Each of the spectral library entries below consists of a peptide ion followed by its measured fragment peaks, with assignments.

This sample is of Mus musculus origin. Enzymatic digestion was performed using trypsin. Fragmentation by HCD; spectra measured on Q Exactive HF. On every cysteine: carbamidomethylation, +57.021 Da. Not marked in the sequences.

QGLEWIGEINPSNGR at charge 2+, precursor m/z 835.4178
120.081 16
129.102 26
136.076 20
147.113 18
159.091 34 immonium W
183.149 24
189.087 20
204.134 52
211.144 22
217.082 100
227.102 10
299.171 10 b3
319.160 42
330.164 17
410.200 10 b4-H2O
411.188 14 b4-NH3
427.218 15
428.216 10 b4
530.269 18 y5
566.365 16
597.271 13 b5-NH3
618.326 16
644.309 18 y6
670.327 79
722.327 10
726.865 22
757.386 11 y7
826.412 21 p-H2O^2
861.397 12
908.404 9
943.459 70 y9
998.472 34
1021.491 11
1056.535 35 y10
1129.503 25
1136.509 14
1238.550 10
1242.609 28 y11
1339.653 41
1340.639 33
Confidence: almost certain

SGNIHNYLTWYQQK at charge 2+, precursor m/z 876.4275
129.102 29 y1-H2O
130.086 17 y1-NH3
136.076 37 immonium Y
147.113 30 y1
159.092 42 immonium W
252.109 27 int HN
257.126 16 int QQ
257.161 43 y2-H2O
258.144 65 y2-NH3
259.104 100 b3
275.171 52 y2
292.129 26 int YQ
344.193 30 a4
372.188 20 b4
385.219 49 y3-H2O
386.203 63 y3-NH3
403.229 37 y3
464.225 19
481.252 55 a5
509.246 78 b5
566.293 79 y4
623.289 60 b6
690.838 56 y10^2
752.374 51 y5
758.353 17 a7
769.326 17 b7-NH3
786.353 67 b7
853.419 65 y6
867.918 47 p-NH3^2
899.437 60 b8
966.503 43 y7
982.474 49 b9-H2O
1000.485 44 b9
1129.568 48 y8
1168.556 29 b10-H2O
1186.563 34 b10
1243.610 78 y9
1349.630 29 b11
1380.671 53 y10
1477.687 21 b12
Confidence: almost certain